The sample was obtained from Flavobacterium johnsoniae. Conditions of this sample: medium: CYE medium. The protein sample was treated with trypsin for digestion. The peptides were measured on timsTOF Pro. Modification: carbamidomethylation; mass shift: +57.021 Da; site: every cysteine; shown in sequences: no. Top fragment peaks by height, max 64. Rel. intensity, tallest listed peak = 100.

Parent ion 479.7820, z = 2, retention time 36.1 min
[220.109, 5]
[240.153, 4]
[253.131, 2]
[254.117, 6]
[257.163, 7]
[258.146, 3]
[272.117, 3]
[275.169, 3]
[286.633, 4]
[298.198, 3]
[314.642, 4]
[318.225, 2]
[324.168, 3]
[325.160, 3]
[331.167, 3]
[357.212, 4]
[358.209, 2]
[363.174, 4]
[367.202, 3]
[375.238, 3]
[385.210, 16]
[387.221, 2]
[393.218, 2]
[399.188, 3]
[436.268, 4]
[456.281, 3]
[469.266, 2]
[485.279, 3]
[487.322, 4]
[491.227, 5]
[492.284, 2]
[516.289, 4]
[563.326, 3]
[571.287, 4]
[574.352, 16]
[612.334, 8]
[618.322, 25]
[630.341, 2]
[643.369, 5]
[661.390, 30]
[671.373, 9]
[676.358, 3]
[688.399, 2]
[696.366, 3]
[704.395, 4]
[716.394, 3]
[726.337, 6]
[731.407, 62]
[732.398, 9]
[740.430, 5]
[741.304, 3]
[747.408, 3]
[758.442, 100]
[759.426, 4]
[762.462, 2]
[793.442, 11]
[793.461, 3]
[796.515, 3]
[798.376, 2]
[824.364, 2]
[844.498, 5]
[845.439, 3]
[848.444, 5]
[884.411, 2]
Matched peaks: 257.163 = y2-H2O, 258.146 = y2-NH3, 275.169 = y2, 357.212 = y3-NH3, 367.202 = b4-H2O, 385.210 = b4, 387.221 = SSLV internal, 436.268 = y8++, 487.322 = y4, 574.352 = y5, 612.334 = PSSLVQ internal, 643.369 = y6-H2O, 661.390 = y6, 740.430 = y7-H2O, 758.442 = y7
Candidate: SLPSSLVQK
Probability: 0.99
Modifications: none
Calculated monoisotopic mass: 957.5495 Da
Matched intensity: 45%
Bonds covered: 6 of 8
Protein: SusC-like TonB-dependent receptor (Fjoh_0403, A5FMY7)
Precursor neutral mass: 957.549 Da
Cleavage: one end was not made by the enzyme
Order taken from the database: L6-V7, Q8-K9